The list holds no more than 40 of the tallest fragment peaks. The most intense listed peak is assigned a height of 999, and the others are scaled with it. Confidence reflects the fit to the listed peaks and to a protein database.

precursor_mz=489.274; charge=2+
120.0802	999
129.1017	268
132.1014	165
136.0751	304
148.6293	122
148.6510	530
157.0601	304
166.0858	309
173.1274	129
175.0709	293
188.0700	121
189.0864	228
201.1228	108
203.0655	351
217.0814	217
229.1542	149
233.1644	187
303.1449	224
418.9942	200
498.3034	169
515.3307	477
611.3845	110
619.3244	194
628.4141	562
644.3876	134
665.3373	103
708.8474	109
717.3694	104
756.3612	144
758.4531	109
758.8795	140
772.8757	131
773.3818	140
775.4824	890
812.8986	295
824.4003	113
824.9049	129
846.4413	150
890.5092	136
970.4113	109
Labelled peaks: 132.1014 is y1+ +L; 515.3307 is y4+ +RVQ; 628.4141 is y5+ +I; 775.4824 is y6+ +F; 890.5092 is y7+ +D; 203.0655 is b2+ +SD; 619.3244 is b5+ +FIR; 846.4413 is b7+ +VQ; 498.3034 is y4-NH3+; 611.3845 is y5-NH3+; 758.4531 is y6-NH3+; 175.0709 is a2+; 120.0802 is immonium F
Match: SDFIRVQL
Est. probability: 0.95
Alternatives: n/a
Molecular formula: C44H72N12O13 | Matched intensity: 48% | Observed mass: 976.533 Da | Order not fixed by the main ion series: V6-Q7

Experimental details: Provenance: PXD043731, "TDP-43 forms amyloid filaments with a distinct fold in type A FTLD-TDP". The sample analysed here came from Homo sapiens. Digestion: chymotrypsin. Run on Orbitrap Eclipse, fragmented with HCD.